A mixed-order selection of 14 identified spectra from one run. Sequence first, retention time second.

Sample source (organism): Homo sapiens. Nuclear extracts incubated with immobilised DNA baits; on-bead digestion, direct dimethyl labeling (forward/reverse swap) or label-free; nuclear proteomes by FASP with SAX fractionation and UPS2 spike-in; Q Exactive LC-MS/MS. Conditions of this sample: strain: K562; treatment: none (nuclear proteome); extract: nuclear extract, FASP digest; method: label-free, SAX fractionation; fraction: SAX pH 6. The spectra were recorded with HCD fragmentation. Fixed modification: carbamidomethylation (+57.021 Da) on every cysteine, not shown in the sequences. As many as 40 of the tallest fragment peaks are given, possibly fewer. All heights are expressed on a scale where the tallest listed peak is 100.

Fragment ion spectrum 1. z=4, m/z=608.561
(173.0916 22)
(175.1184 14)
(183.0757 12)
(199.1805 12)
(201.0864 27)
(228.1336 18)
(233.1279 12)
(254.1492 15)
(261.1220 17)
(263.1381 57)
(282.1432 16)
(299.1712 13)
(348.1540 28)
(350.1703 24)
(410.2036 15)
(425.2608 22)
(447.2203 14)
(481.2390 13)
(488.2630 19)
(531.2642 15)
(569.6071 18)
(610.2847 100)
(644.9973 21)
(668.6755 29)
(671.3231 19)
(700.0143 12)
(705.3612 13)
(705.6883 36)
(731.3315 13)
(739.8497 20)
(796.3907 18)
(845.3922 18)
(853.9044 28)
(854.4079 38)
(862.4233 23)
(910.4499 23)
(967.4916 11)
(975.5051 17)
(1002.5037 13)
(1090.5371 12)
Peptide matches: {"EAVQALIDLHNHDLGENHHLR": "99%"}
Fragment matches: 175.1184 is y(1) +R, 425.2608 is y(3) +HL, 862.4233 is y(7), 975.5051 is y(8) +L, 488.2630 is y(8) 2+, 1090.5371 is y(9) +D, 671.3231 is y(11) 2+ +NH, 739.8497 is y(12) 2+ +H, 796.3907 is y(13) 2+ +L, 531.2642 is y(13) 3+, 853.9044 is y(14) 2+ +D, 569.6071 is y(14) 3+, 910.4499 is y(15) 2+ +I, 644.9973 is y(16) 3+ +L, 1002.5037 is y(17) 2+ +A, 668.6755 is y(17) 3+, 201.0864 is b(2) +EA, 845.3922 is y(7)-NH3, 731.3315 is y(12)-NH3 2+, 183.0757 is b(2)-H2O, 282.1432 is b(3)-H2O, 410.2036 is b(4)-H2O, 481.2390 is b(5)-H2O, 173.0916 is a(2), 228.1336 is internal VQ, 299.1712 is internal AVQ, 854.4079 is y(14) 2+ isotope
RT: 85.9 min

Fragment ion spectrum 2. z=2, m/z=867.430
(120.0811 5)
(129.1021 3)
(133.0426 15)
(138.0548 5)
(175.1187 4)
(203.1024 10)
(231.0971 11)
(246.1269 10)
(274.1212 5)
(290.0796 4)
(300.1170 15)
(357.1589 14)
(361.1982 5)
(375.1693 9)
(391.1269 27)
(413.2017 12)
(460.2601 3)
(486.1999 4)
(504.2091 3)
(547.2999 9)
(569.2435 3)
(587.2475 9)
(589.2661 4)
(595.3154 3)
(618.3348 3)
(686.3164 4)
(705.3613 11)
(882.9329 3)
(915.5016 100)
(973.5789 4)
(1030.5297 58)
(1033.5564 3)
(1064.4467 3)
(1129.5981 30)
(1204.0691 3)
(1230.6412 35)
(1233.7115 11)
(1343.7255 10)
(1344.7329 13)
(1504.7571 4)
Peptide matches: {"TECLTVDPLSASVWR": "99%"}
Fragment matches: 175.1187 is y(1) +R, 361.1982 is y(2) +W, 460.2601 is y(3) +V, 547.2999 is y(4) +S, 618.3348 is y(5) +A, 705.3613 is y(6) +S, 915.5016 is y(8) +PL, 1030.5297 is y(9) +D, 1129.5981 is y(10) +V, 1230.6412 is y(11) +T, 1343.7255 is y(12) +L, 231.0971 is b(2) +TE, 391.1269 is b(3) +C, 504.2091 is b(4) +L, 486.1999 is b(4)-H2O, 587.2475 is b(5)-H2O, 686.3164 is b(6)-H2O, 203.1024 is a(2), 246.1269 is internal CL-CO, 274.1212 is internal CL, 290.0796 is internal EC, 357.1589 is internal CLT-H2O, 375.1693 is internal CLT, 413.2017 is internal TVDP, 133.0426 is immonium C(cam), 1344.7329 is y(12) isotope
RT: 172.6 min

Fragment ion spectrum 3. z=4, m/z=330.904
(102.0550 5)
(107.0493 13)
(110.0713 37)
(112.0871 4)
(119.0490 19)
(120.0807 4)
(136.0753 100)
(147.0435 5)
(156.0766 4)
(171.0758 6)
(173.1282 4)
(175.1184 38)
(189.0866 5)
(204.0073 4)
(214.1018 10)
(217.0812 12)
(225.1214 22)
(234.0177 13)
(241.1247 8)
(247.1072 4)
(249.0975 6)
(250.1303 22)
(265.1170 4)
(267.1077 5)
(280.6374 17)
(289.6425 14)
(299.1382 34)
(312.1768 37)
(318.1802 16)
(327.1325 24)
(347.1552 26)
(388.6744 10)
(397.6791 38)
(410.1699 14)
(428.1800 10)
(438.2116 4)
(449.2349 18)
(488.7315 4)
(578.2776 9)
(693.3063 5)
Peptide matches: {"YYTVTDEHHR": "99%"}
Fragment matches: 175.1184 is y(1) +R, 312.1768 is y(2) +H, 449.2349 is y(3) +H, 225.1214 is y(3) 2+, 578.2776 is y(4) +E, 289.6425 is y(4) 2+, 693.3063 is y(5) +D, 347.1552 is y(5) 2+, 397.6791 is y(6) 2+ +T, 327.1325 is b(2) +YY, 428.1800 is b(3) +T, 280.6374 is y(4)-H2O 2+, 388.6744 is y(6)-H2O 2+, 438.2116 is y(7)-H2O 2+, 488.7315 is y(8)-H2O 2+, 410.1699 is b(3)-H2O, 299.1382 is a(2), 189.0866 is internal TD-CO, 217.0812 is internal TD, 247.1072 is internal YT-H2O, 249.0975 is internal EH-H2O, 265.1170 is internal YT, 267.1077 is internal EH, 102.0550 is immonium E, 110.0713 is immonium H, 112.0871 is immonium R-NH3, 136.0753 is immonium Y
RT: 12.6 min

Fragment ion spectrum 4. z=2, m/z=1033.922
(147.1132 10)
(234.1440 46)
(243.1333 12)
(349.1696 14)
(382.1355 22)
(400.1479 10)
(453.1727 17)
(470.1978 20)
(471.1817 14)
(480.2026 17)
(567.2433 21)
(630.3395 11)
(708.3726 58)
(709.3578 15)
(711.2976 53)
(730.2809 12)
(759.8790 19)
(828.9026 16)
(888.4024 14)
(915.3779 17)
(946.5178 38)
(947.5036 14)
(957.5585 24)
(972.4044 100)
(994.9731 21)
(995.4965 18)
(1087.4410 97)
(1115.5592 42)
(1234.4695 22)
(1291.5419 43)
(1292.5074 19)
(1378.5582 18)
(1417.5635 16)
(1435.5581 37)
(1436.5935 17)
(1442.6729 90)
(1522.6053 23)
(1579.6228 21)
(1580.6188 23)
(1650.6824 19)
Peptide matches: {"GSASNAGSGSGFN[+0.9840]GGFGSSMDSK": "99%"}
Fragment matches: 147.1132 is y(1) +K, 234.1440 is y(2) +S, 349.1696 is y(3) +D, 567.2433 is y(5) +SM, 711.2976 is y(7) +GS, 915.3779 is y(9) +GF, 972.4044 is y(10) +G, 1087.4410 is y(11) +N[+0.9840], 1291.5419 is y(13) +GF, 1378.5582 is y(14) +S, 1435.5581 is y(15) +G, 1522.6053 is y(16) +S, 1579.6228 is y(17) +G, 1650.6824 is y(18) +A, 1417.5635 is y(15)-H2O, 400.1479 is b(5)-NH3, 470.1978 is b(6)-H2O, 471.1817 is b(6)-NH3, 1580.6188 is y(17) isotope
RT: 63.6 min

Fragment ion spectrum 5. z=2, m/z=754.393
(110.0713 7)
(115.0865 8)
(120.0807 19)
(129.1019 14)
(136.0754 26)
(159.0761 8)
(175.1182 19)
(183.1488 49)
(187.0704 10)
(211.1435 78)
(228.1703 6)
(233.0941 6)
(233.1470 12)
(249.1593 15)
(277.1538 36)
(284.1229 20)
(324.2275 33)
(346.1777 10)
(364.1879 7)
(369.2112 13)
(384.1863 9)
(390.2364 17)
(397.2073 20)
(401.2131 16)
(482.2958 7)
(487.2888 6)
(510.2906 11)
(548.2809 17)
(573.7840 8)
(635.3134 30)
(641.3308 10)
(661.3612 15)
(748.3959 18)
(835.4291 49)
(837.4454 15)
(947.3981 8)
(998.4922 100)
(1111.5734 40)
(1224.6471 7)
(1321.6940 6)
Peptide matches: {"GEPLIYSLSFPER": "99%"}
Fragment matches: 175.1182 is y(1) +R, 401.2131 is y(3) +PE, 548.2809 is y(4) +F, 635.3134 is y(5) +S, 748.3959 is y(6) +L, 835.4291 is y(7) +S, 998.4922 is y(8) +Y, 1111.5734 is y(9) +I, 1224.6471 is y(10) +L, 661.3612 is y(11) 2+ +P, 187.0704 is b(2) +GE, 284.1229 is b(3) +P, 397.2073 is b(4) +L, 510.2906 is b(5) +I, 384.1863 is y(3)-NH3, 159.0761 is a(2), 369.2112 is a(4), 482.2958 is a(5), 183.1488 is internal PL-CO, 211.1435 is internal PL, 249.1593 is internal IY-CO, 277.1538 is internal IY, 324.2275 is internal PLI, 346.1777 is internal IYS-H2O, 364.1879 is internal IYS, 390.2364 is internal LIY, 487.2888 is internal PLIY, 120.0807 is immonium F, 136.0754 is immonium Y
RT: 174.9 min

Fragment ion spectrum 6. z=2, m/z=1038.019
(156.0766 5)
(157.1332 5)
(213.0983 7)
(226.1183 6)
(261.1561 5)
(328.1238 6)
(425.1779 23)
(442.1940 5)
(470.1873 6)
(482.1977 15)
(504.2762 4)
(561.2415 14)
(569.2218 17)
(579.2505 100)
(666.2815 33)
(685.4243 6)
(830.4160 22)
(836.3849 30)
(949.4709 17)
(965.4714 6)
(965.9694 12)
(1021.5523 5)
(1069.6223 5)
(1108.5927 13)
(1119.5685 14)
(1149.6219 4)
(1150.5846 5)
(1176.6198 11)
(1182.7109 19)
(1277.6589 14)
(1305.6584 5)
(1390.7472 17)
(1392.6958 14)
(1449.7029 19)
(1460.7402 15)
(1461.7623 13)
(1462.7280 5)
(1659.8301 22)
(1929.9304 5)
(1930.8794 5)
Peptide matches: {"AIGSSPLGSGEGLLGLSPGPN[+0.9840]GH": "99%"}
Fragment matches: 156.0766 is y(1) +H, 213.0983 is y(2) +G, 328.1238 is y(3) +N[+0.9840], 425.1779 is y(4) +P, 482.1977 is y(5) +G, 579.2505 is y(6) +P, 666.2815 is y(7) +S, 836.3849 is y(9) +GL, 949.4709 is y(10) +L, 1119.5685 is y(12) +GL, 1305.6584 is y(14) +GE, 1449.7029 is y(16) +GS, 1659.8301 is y(18) +PL, 830.4160 is y(18) 2+, 157.1332 is a(2)
RT: 178.9 min

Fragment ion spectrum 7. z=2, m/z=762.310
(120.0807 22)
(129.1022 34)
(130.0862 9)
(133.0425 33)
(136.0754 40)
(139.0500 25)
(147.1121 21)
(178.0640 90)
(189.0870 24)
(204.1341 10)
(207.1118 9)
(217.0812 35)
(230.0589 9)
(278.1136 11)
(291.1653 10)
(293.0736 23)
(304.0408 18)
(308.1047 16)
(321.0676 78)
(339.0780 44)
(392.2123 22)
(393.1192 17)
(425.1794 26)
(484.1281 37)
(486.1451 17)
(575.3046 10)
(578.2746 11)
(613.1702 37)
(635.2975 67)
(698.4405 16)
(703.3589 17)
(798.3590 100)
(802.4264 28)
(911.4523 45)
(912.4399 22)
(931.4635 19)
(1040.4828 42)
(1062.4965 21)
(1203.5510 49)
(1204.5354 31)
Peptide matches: {"CCYEIYGGETSGK": "99%"}
Fragment matches: 147.1121 is y(1) +K, 204.1341 is y(2) +G, 291.1653 is y(3) +S, 392.2123 is y(4) +T, 578.2746 is y(6) +GE, 635.2975 is y(7) +G, 798.3590 is y(8) +Y, 911.4523 is y(9) +I, 1040.4828 is y(10) +E, 1203.5510 is y(11) +Y, 321.0676 is b(2) +CC, 484.1281 is b(3) +Y, 613.1702 is b(4) +E, 129.1022 is y(1)-H2O, 130.0862 is y(1)-NH3, 133.0425 is a(1), 293.0736 is a(2), 189.0870 is internal TS, 278.1136 is internal YGG, 136.0754 is immonium Y
RT: 47.2 min

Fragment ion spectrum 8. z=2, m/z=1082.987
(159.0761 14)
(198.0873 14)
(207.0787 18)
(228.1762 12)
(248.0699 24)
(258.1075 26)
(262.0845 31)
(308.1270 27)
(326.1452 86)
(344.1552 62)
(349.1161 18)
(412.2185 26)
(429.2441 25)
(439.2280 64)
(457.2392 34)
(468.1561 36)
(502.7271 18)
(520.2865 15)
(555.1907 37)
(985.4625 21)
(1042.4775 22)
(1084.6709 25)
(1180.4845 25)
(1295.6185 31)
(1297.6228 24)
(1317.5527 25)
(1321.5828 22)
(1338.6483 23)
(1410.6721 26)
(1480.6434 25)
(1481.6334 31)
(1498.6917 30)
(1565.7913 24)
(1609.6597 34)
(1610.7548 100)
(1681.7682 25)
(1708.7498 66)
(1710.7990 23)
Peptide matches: {"GGTGAIVEYHGPGVDSISCTGM": "99%"}
Fragment matches: 207.0787 is y(2) +GM, 308.1270 is y(3) +T, 468.1561 is y(4) +C, 555.1907 is y(5) +S, 1180.4845 is y(12), 1317.5527 is y(13) +H, 1480.6434 is y(14) +Y, 1609.6597 is y(15) +E, 1708.7498 is y(16) +V, 344.1552 is b(5), 457.2392 is b(6) +I, 985.4625 is b(10), 1042.4775 is b(11) +G, 1295.6185 is b(14) +PGV, 1410.6721 is b(15) +D, 1610.7548 is b(17) +SI, 198.0873 is b(3)-H2O, 326.1452 is b(5)-H2O, 439.2280 is b(6)-H2O, 429.2441 is a(6), 159.0761 is internal GT, 248.0699 is internal SC, 262.0845 is internal CT, 349.1161 is internal SCT
RT: 133.2 min

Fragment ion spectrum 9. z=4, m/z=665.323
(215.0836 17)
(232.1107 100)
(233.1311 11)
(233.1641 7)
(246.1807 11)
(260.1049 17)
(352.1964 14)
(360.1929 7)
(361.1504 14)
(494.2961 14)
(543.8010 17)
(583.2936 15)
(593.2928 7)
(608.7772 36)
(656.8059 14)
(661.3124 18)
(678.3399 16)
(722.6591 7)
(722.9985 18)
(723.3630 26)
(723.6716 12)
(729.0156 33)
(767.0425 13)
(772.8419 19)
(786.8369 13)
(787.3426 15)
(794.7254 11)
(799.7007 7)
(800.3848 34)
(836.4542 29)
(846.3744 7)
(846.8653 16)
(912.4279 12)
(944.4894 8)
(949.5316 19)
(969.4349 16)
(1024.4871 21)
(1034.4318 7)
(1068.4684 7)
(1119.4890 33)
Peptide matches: {"CVTLHCGLNEHNHHLINDFTVK": "99%"}
Fragment matches: 246.1807 is y(2) +VK, 494.2961 is y(4) +FT, 723.3630 is y(6) +ND, 836.4542 is y(7) +I, 949.5316 is y(8) +L, 543.8010 is y(9) 2+ +H, 1024.4871 is y(17) 2+, 729.0156 is y(18) 3+ +H, 800.3848 is y(20) 3+ +TL, 260.1049 is b(2) +CV, 361.1504 is b(3) +T, 786.8369 is b(13) 2+, 593.2928 is b(5)-H2O, 846.3744 is b(14)-H2O 2+, 846.8653 is b(14)-NH3 2+, 232.1107 is a(2), 352.1964 is internal TLH, 787.3426 is b(13) 2+ isotope
RT: 75.3 min

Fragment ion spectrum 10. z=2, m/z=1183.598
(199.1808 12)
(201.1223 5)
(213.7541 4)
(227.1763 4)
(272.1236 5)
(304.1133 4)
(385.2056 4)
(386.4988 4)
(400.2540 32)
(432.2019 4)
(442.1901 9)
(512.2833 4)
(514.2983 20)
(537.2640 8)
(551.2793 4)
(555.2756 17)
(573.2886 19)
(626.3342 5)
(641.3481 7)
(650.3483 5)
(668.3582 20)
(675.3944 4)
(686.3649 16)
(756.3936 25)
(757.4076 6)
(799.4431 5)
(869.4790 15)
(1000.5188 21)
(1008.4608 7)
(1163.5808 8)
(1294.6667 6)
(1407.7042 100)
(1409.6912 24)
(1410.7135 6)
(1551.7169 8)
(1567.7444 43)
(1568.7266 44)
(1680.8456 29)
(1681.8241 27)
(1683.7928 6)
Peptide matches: {"LLSTDGVLCPFYMINQNPGVK": "99%"}
Fragment matches: 400.2540 is y(4), 514.2983 is y(5) +N, 756.3936 is y(7) +NQ, 869.4790 is y(8) +I, 1000.5188 is y(9) +M, 1163.5808 is y(10) +Y, 1407.7042 is y(12) +PF, 1567.7444 is y(13) +C, 1680.8456 is y(14) +L, 227.1763 is b(2) +LL, 686.3649 is b(7), 799.4431 is b(8) +L, 668.3582 is b(7)-H2O, 199.1808 is a(2), 201.1223 is internal LS, 272.1236 is internal DGV, 304.1133 is internal STD, 385.2056 is internal DGVL
RT: 218.9 min

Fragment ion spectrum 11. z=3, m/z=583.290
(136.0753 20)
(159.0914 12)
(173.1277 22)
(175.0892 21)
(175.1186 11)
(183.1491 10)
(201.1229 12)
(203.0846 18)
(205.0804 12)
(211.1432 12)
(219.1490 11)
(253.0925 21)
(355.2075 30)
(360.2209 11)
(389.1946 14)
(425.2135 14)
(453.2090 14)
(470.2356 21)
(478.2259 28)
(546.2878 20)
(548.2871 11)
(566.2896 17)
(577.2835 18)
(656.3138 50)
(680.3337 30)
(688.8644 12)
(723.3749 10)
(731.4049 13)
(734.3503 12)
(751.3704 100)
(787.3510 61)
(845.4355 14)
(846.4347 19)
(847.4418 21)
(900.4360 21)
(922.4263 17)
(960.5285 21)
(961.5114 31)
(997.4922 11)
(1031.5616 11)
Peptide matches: {"SIDHLNAPLMWDHAK": "99%"}
Fragment matches: 355.2075 is y(3) +HAK, 470.2356 is y(4) +D, 656.3138 is y(5) +W, 787.3510 is y(6) +M, 900.4360 is y(7) +L, 997.4922 is y(8) +P, 201.1229 is b(2) +SI, 453.2090 is b(4) +DH, 566.2896 is b(5) +L, 680.3337 is b(6) +N, 751.3704 is b(7) +A, 961.5114 is b(9) +PL, 548.2871 is b(5)-H2O, 734.3503 is b(7)-NH3, 173.1277 is a(2), 425.2135 is a(4), 723.3749 is a(7), 577.2835 is precursor-H2O 3+, 183.1491 is internal PL-CO, 211.1432 is internal PL, 253.0925 is internal DH, 159.0914 is immonium W
RT: 98.3 min

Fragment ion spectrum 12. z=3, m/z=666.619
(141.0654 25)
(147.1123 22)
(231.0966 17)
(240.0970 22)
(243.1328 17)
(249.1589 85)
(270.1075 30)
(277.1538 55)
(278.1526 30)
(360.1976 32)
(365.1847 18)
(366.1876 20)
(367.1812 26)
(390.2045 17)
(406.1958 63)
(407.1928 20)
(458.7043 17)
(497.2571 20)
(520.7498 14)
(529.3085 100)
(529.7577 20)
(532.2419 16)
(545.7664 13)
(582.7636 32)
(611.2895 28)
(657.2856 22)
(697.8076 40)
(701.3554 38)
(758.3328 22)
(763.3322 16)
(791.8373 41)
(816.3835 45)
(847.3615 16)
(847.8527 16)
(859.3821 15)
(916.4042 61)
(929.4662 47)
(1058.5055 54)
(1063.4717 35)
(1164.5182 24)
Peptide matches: {"GTEQGMTETFGTTCHGAGR": "99%"}
Fragment matches: 360.1976 is y(4), 497.2571 is y(5) +H, 657.2856 is y(6) +C, 758.3328 is y(7) +T, 859.3821 is y(8) +T, 916.4042 is y(9) +G, 458.7043 is y(9) 2+, 1063.4717 is y(10) +F, 532.2419 is y(10) 2+, 1164.5182 is y(11) +T, 582.7636 is y(11) 2+, 697.8076 is y(13) 2+ +TE, 763.3322 is y(14) 2+ +M, 791.8373 is y(15) 2+ +G, 847.3615 is y(16)-NH3 2+, 141.0654 is b(2)-H2O, 270.1075 is b(3)-H2O, 407.1928 is internal TFGT
RT: 37.9 min

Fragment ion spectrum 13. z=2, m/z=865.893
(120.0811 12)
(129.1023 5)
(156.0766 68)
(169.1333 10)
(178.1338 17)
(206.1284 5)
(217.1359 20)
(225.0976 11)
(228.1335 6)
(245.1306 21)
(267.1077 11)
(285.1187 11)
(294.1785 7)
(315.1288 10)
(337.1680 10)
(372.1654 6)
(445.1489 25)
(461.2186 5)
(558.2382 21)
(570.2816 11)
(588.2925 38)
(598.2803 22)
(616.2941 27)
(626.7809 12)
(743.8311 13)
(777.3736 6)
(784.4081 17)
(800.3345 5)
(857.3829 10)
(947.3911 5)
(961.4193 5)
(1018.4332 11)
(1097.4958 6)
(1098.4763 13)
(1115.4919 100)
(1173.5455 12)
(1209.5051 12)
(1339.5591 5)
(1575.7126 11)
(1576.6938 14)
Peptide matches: {"LMFSHPAFNQLCEH": "99%"}
Fragment matches: 156.0766 is y(1) +H, 285.1187 is y(2) +E, 445.1489 is y(3) +C, 558.2382 is y(4) +L, 800.3345 is y(6) +NQ, 947.3911 is y(7) +F, 1018.4332 is y(8) +A, 1115.4919 is y(9) +P, 626.7809 is y(10) 2+ +H, 1339.5591 is y(11) +S, 743.8311 is y(12) 2+ +F, 245.1306 is b(2) +LM, 616.2941 is b(5) +FSH, 1173.5455 is b(10), 1575.7126 is b(13) +LCE, 267.1077 is y(2)-H2O, 1097.4958 is y(9)-H2O, 1098.4763 is y(9)-NH3, 461.2186 is b(4)-H2O, 598.2803 is b(5)-H2O, 217.1359 is a(2), 588.2925 is a(5), 857.3829 is precursor-NH3 2+, 225.0976 is internal SH, 372.1654 is internal FSH, 120.0811 is immonium F
RT: 115.0 min

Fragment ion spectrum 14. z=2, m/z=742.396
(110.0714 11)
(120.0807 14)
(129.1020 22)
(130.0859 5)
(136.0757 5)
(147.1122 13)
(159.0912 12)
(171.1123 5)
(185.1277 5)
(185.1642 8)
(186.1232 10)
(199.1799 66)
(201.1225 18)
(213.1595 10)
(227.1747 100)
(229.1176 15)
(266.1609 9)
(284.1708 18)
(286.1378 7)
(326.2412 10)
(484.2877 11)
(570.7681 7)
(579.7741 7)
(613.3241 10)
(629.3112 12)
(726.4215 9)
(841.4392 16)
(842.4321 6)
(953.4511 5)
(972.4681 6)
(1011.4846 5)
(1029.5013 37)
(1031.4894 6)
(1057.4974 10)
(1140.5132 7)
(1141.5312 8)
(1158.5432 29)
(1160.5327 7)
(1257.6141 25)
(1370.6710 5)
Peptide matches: {"ILVEGMDIESLHK": "99%"}
Fragment matches: 147.1122 is y(1) +K, 284.1708 is y(2) +H, 484.2877 is y(4) +SL, 613.3241 is y(5) +E, 726.4215 is y(6) +I, 841.4392 is y(7) +D, 972.4681 is y(8) +M, 1029.5013 is y(9) +G, 1158.5432 is y(10) +E, 579.7741 is y(10) 2+, 1257.6141 is y(11) +V, 629.3112 is y(11) 2+, 1370.6710 is y(12) +L, 227.1747 is b(2) +IL, 326.2412 is b(3) +V, 129.1020 is y(1)-H2O, 130.0859 is y(1)-NH3, 266.1609 is y(2)-H2O, 1011.4846 is y(9)-H2O, 1140.5132 is y(10)-H2O, 1141.5312 is y(10)-NH3, 570.7681 is y(10)-H2O 2+, 199.1799 is a(2), 185.1642 is internal LV-CO, 201.1225 is internal SL, 213.1595 is internal LV, 229.1176 is internal VE, 286.1378 is internal VEG, 110.0714 is immonium H
RT: 117.3 min